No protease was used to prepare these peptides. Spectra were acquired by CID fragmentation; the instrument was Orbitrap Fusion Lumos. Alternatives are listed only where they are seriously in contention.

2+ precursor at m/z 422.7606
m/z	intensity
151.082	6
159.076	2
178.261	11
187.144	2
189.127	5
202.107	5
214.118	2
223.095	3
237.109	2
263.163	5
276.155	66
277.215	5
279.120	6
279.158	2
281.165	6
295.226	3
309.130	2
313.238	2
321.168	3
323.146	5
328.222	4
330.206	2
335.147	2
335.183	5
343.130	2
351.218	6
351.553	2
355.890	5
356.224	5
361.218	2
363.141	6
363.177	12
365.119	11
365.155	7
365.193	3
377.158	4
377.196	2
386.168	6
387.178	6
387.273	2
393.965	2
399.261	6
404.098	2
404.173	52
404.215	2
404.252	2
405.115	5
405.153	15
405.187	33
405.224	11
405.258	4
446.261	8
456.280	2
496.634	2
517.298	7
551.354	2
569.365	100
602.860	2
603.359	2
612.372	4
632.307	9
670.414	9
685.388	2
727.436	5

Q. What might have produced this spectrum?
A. TLLAGITGV [high, 99%]

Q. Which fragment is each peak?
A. 159.076 TG internal | 187.144 a2+ | 276.155 y3+ | 328.222 b3+ | 399.261 b4+ | 446.261 y5+ | 456.280 b5+ | 517.298 y6+ | 551.354 b6-H2O+ | 569.365 b6+ | 612.372 y7-H2O+ | 670.414 b7+ | 727.436 b8+

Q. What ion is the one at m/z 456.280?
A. The signal at m/z 456.280 is annotated b5+: the first 5 residues (TLLAG), charge 1+.

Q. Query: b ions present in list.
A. b3, b4, b5, b6, b7 and b8.

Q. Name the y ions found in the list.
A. y3, y5 and y6.

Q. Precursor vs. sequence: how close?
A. The expected m/z is 422.7606, making the error +0.1 ppm.